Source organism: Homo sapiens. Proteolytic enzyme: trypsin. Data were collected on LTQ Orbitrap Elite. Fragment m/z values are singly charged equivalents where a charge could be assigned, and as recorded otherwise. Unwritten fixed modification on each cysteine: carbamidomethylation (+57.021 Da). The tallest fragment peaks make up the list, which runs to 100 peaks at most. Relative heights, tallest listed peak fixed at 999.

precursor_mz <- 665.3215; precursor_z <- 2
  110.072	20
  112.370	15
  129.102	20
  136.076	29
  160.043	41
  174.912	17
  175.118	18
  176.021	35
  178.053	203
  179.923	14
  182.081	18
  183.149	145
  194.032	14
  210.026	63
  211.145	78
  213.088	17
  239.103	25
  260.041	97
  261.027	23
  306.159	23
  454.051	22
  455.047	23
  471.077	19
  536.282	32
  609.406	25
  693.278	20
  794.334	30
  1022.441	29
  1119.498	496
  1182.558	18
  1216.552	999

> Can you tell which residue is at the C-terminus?
R (arginine).

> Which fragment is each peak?
175.118 y1+ | 306.159 y2+ | 794.334 y6+ | 1022.441 y8+ | 1119.498 y9+ | 1216.552 y10+ | 211.145 b2+ | 183.149 a2+ | 213.088 int(PD)

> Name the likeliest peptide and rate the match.
LPPDITEEEMR
Confidence: high, 99%

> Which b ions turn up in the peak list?
b2.

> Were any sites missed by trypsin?
None present.

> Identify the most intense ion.
It is y10+ at m/z 1216.552: the last 10 residues (PPDITEEEMR), charge 1+.